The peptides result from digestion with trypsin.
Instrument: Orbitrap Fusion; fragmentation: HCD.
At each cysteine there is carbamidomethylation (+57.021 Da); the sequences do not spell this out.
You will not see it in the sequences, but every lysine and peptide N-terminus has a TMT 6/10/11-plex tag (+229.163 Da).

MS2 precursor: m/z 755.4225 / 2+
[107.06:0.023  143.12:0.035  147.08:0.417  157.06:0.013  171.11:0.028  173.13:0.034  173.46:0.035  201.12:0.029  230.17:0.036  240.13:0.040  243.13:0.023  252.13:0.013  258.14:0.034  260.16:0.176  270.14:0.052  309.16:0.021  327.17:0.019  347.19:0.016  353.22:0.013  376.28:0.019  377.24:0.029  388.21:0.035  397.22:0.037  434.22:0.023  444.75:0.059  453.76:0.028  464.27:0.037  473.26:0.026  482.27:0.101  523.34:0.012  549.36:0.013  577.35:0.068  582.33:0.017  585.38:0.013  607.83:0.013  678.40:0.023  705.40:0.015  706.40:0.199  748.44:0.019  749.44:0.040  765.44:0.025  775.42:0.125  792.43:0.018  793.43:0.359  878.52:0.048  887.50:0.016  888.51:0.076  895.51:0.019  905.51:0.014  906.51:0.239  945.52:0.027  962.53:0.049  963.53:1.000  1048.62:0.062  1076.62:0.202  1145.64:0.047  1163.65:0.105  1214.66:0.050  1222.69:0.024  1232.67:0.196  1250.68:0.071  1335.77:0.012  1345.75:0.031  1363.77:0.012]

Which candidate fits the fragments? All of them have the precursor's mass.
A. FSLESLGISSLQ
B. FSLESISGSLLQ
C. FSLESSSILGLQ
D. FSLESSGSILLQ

Which one? A, FSLESLGISSLQ. How many b and y ions does each candidate match? 15 for A, 10 for B, 9 for C and 9 for D.

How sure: 0.99
Annotated peaks: int. LG-CO (143.12), y1 (147.08), int. LG (171.11), int. SL-CO (173.13), int. SL (201.12), cleaved tag (230.17), int. SLG-H2O (240.13), y2-NH3 (243.13), int. SLG (258.14), y2 (260.16), y3 (347.19), b1 (377.24), y4 (434.22), b2 (464.27), a3 (549.36), b3 (577.35), a4 (678.40), b4 (706.40), a5 (765.44), b5-H2O (775.42), b5 (793.43), a6 (878.52), b6-H2O (888.51), b6 (906.51), b7-H2O (945.52), b7 (963.53), a8 (1048.62), b8 (1076.62), b9-H2O (1145.64), b9 (1163.65), a10 (1222.69), b10-H2O (1232.67), b10 (1250.68), a11 (1335.77), b11-H2O (1345.75), b11 (1363.77)